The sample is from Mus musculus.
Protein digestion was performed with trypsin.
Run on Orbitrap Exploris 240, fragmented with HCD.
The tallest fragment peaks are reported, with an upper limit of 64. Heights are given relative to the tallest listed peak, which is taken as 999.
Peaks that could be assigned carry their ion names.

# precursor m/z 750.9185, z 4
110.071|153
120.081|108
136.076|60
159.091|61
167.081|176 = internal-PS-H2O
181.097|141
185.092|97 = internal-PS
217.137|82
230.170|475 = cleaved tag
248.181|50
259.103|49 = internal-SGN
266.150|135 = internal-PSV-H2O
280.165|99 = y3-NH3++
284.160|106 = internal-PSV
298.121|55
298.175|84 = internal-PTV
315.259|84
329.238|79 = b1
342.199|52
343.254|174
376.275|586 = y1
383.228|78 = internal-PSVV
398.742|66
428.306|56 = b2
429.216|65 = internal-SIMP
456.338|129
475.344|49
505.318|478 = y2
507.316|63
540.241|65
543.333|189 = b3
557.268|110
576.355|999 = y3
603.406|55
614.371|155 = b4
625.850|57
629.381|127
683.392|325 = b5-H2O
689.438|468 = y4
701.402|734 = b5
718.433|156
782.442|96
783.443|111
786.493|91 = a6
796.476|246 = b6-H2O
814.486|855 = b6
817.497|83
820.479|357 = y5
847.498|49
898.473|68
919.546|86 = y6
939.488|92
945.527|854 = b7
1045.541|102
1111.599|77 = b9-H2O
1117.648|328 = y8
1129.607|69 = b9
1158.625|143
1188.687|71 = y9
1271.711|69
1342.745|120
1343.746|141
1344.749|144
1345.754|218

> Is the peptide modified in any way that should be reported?
Yes, specifically a TMT 6/10/11-plex tag on the N-terminus and a TMT 6/10/11-plex tag on K25.

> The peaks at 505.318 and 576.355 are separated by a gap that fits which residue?
Observed 71.037, residue mass 71.037, matched to alanine (A).

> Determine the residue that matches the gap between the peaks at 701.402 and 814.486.
The separation is 113.084, consistent with leucine or isoleucine (L/I) at residue mass 113.084.

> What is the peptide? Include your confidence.
(tmt)-VVDASIMPSVVSGNLNAPTVMIAEK(tmt)
Est. probability: 0.99
Alternatives: none in contention

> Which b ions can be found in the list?
b1, b2, b3, b4, b5, b6, b7 and b9.

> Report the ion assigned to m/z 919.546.
It is y6 at m/z 919.546: the last 6 residues (VMIAEK), charge 1+.

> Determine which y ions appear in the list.
y1, y2, y3, y4, y5, y6, y8 and y9.